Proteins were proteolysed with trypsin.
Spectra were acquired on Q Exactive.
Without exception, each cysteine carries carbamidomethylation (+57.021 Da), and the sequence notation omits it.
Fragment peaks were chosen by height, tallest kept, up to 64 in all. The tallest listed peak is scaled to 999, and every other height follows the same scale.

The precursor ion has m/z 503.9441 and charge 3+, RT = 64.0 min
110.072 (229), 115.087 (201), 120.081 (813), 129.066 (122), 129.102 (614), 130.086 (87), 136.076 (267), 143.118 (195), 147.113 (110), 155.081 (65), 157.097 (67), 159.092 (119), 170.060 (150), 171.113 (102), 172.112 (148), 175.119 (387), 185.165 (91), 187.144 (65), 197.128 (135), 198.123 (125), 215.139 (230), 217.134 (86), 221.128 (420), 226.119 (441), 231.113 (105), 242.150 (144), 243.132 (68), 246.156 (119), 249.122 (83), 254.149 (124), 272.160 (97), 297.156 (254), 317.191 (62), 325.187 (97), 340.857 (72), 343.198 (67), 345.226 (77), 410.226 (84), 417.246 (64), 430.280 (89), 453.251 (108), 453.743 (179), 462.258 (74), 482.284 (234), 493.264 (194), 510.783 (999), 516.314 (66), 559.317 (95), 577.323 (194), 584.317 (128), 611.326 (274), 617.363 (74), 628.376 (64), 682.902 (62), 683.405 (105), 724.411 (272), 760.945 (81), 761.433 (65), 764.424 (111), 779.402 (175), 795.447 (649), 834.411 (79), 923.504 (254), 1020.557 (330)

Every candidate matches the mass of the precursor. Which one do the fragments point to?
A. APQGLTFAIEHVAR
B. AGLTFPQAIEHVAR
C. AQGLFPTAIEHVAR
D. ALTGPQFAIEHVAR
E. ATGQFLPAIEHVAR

The answer is AGLTFPQAIEHVAR, option B. Matched b and y ion counts: 8 for A, 15 for B, 7 for C, 9 for D and 7 for E.

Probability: 99%
Peak labels: {"110.072": "imm(H)", "120.081": "imm(F)", "129.066": "b2", "143.118": "internal GL-CO", "171.113": "internal GL", "175.119": "y1", "187.144": "internal LT-CO", "197.128": "internal LT-H2O", "198.123": "internal PQ-CO", "215.139": "internal LT", "221.128": "internal TF-CO", "226.119": "internal PQ", "231.113": "internal TF-H2O", "242.150": "b3", "243.132": "internal IE", "246.156": "y2", "249.122": "internal TF", "254.149": "internal GLT-H2O", "272.160": "internal GLT", "297.156": "internal PQA", "325.187": "b4-H2O", "343.198": "b4", "345.226": "y3", "453.251": "y8-H2O^2", "453.743": "y8-NH3^2", "462.258": "y8^2", "482.284": "y4", "510.783": "y9^2", "584.317": "y10^2", "611.326": "y5", "724.411": "y6", "795.447": "y7", "923.504": "y8", "1020.557": "y9"}